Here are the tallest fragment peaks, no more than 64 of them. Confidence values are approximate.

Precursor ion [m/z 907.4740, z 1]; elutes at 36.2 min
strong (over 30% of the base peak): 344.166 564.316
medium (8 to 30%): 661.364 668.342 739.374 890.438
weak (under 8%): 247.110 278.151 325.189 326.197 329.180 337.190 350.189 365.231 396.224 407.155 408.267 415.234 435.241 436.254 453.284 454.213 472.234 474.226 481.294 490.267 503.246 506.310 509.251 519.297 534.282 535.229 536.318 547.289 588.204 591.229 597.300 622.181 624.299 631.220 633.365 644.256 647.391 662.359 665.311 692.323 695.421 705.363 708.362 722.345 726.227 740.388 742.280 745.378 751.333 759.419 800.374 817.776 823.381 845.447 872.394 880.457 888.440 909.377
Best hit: APAPVQPPM [secure]
Modifications: none | Chemical formula: C41H66N10O11S | Calculated monoisotopic mass: 906.4633 Da | Bonds covered: 6 of 8 | Source protein: AT-rich interactive domain-containing protein 1A (ARID1A, O14497) | Location: 1626-1634 | Order taken from the database: A1-P2, P8-M9
Fragment assignments: 247.110 y2 | 325.189 int PVQ | 337.190 b4 | 344.166 y3 | 396.224 int APVQ | 436.254 b5 | 454.213 y4-H2O | 472.234 y4 | 519.297 int PVQPP | 536.318 a6 | 547.289 b6-NH3 | 564.316 b6 | 633.365 a7 | 661.364 b7 | 662.359 b7 iso1 | 668.342 y6 | 722.345 y7-NH3 | 739.374 y7 | 740.388 b8-H2O | 890.438 precursor-NH3

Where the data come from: The origin of the sample is Homo sapiens. Recorded for this sample: material: pancreatic islets; clinical group: non-diabetic donor; treatment: none (untreated); extract: HLA class I-bound peptides (W6/32 immunoprecipitation). Protease: none. For these measurements the instrument was timsTOF SCP.